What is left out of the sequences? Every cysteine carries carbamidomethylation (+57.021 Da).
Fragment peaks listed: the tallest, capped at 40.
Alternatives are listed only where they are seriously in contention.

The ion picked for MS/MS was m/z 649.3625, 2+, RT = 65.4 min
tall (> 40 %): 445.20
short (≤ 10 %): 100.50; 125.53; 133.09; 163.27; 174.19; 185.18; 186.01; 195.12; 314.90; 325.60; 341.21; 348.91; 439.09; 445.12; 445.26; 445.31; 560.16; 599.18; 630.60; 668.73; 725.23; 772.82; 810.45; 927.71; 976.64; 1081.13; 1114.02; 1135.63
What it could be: unassigned
Precursor neutral mass: 1296.710 Da

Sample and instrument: Sample source (organism): Escherichia coli. Enzyme: trypsin. Acquisition details: instrument LTQ Orbitrap Elite, fragmentation HCD.